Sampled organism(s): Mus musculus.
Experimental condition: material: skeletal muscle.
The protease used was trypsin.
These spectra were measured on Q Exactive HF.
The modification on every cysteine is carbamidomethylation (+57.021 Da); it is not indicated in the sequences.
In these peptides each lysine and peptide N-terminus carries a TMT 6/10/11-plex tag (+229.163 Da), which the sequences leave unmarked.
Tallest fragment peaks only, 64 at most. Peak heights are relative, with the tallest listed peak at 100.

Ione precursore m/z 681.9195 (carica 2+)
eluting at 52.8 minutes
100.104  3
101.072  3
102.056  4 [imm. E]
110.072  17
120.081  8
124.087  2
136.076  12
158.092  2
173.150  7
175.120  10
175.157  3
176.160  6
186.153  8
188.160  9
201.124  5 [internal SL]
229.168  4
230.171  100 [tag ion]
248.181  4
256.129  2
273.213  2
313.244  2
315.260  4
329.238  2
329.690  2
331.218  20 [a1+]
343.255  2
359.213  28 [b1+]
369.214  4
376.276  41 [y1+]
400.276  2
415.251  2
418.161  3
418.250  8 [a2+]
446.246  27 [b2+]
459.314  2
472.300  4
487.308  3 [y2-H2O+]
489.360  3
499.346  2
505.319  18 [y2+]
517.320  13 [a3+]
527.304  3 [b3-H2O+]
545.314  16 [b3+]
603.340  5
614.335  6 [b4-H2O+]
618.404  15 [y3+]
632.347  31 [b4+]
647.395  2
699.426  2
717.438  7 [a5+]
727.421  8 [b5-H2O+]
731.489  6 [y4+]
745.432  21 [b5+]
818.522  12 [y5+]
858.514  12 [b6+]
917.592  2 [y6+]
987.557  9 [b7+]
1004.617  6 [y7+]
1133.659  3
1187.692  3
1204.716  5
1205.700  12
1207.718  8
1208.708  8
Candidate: ESVSLLEK (confidence 99%)
Modifications: only the fixed ones | Formula: C55[13C]8H109N11[15N]2O19 | Monoisotopic mass: 1361.8172 Da | Precursor error: +5.3 ppm | Share of listed intensity explained: 70% | Bond coverage: 7 of 7 | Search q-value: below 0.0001 | Protein match: Early endosome antigen 1 (Eea1, Q8BL66) | Order not fixed by the main ion series: none